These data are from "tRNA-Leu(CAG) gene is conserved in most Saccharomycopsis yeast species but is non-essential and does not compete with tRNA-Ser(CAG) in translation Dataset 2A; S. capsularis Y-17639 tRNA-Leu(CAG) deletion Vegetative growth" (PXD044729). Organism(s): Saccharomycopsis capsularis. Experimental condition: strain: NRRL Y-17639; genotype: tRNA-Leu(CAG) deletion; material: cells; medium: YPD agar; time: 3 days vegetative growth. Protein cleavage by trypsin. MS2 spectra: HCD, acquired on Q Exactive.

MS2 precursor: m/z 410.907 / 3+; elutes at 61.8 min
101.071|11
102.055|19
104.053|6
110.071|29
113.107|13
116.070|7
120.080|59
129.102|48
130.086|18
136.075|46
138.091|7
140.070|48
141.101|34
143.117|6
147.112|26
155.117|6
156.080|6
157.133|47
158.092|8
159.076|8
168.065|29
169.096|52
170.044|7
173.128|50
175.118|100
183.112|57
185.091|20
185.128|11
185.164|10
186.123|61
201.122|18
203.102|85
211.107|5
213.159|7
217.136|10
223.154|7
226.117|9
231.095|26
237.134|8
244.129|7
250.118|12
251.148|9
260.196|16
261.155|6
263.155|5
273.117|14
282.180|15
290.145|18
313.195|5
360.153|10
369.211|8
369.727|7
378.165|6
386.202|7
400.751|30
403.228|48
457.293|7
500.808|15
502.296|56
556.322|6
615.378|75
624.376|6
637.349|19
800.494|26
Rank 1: TESLK(+57.02)LVIDR (0.90)
PTMs: carbamidomethylation on K5
Calculated mass: 1229.6980 Da
Explained intensity: 37%
Observed mass: 1229.699 Da
Fragment annotation:
101.071|11 "none"
102.055|19 "immonium E"
104.053|6 "none"
110.071|29 "none"
113.107|13 "none"
116.070|7 "none"
120.080|59 "none"
129.102|48 "none"
130.086|18 "none"
136.075|46 "none"
138.091|7 "none"
140.070|48 "none"
141.101|34 "none"
143.117|6 "none"
147.112|26 "none"
155.117|6 "none"
156.080|6 "none"
157.133|47 "none"
158.092|8 "y(1)-17"
159.076|8 "none"
168.065|29 "none"
169.096|52 "none"
170.044|7 "none"
173.128|50 "none"
175.118|100 "y(1)"
183.112|57 "none"
185.091|20 "none"
185.128|11 "none"
185.164|10 "none"
186.123|61 "none"
201.122|18 "none"
203.102|85 "a(2)"
211.107|5 "none"
213.159|7 "none"
217.136|10 "none"
223.154|7 "none"
226.117|9 "none"
231.095|26 "b(2)"
237.134|8 "none"
244.129|7 "none"
250.118|12 "none"
251.148|9 "none"
260.196|16 "none"
261.155|6 "none"
263.155|5 "none"
273.117|14 "y(2)-17"
282.180|15 "none"
290.145|18 "y(2)"
313.195|5 "none"
360.153|10 "none"
369.211|8 "none"
369.727|7 "none"
378.165|6 "none"
386.202|7 "y(3)-17"
400.751|30 "y(6)(2+)"
403.228|48 "y(3)"
457.293|7 "y(7)(2+)"
500.808|15 "y(8)(2+)"
502.296|56 "y(4)"
556.322|6 "y(9)-18(2+)"
615.378|75 "y(5)"
624.376|6 "none"
637.349|19 "none"
800.494|26 "y(6)"